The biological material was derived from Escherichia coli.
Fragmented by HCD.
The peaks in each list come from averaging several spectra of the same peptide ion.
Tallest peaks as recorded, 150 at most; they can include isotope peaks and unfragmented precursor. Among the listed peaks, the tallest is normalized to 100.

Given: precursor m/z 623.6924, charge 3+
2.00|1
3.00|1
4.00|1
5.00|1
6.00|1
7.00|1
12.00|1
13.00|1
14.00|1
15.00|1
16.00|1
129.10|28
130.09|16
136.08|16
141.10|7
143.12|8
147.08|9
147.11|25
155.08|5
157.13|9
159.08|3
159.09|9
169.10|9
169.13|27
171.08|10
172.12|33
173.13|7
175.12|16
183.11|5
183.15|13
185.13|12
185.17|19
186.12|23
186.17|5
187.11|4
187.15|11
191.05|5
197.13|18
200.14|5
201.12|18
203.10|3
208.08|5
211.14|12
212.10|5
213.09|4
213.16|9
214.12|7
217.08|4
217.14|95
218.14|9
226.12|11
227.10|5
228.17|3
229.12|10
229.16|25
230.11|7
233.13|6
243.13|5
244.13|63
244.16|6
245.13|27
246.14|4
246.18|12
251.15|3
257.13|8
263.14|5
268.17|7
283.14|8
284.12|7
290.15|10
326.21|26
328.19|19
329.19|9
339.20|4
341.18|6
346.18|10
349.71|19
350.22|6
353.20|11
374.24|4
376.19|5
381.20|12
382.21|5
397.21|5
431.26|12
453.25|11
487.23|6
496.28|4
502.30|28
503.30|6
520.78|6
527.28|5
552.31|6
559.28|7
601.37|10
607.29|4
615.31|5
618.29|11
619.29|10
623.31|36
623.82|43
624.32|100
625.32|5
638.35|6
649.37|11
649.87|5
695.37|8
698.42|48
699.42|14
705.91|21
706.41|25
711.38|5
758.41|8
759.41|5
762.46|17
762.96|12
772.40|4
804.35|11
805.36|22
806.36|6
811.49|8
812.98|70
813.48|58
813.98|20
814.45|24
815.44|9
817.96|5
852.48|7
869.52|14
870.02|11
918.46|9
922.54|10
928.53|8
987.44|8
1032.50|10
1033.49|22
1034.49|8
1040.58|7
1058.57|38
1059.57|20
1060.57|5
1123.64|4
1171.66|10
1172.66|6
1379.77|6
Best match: MLTLLNRTDIPVAGGAVK
Est. probability: 99%
Mods: none | Molecular formula: C82H145N23O24S | Cleavages seen: 13 of 17 | From protein: Pyrimidine-specific ribonucleoside hydrolase RihA (rihA, P41409) | Residues: 52-69 | Taxon: Escherichia coli | Residues the ladder does not order: N6-D9, G15-A16
Fragment annotation: {"217.14": "a2", "812.98": "y16^2", "813.48": "y16^2 iso1", "698.42": "y8", "1058.57": "b9", "129.10": "y1-18", "502.30": "y6", "706.41": "y14^2 iso1", "147.11": "y1", "229.16": "y2-17", "705.91": "y14^2", "813.98": "y16^2 iso2", "1059.57": "b9 iso1", "349.71": "y8^2", "762.46": "y15^2", "130.09": "y1-17", "699.42": "y8 iso1", "869.52": "y17^2", "431.26": "y5", "246.18": "y2", "762.96": "y15^2 iso1", "870.02": "y17^2 iso1", "453.25": "internal PVAGGA", "649.37": "y13^2", "346.18": "b3", "1171.66": "b10", "601.37": "y7", "218.14": "a2 iso1", "257.13": "internal AGGA", "268.17": "internal PVA", "1172.66": "b10 iso1", "503.30": "y6 iso1", "520.78": "b9-18^2", "487.23": "internal NRTD", "350.22": "y8^2 iso1", "649.87": "y13^2 iso1", "1060.57": "b9 iso2", "382.21": "internal PVAGG", "374.24": "y4", "228.17": "y2-18"}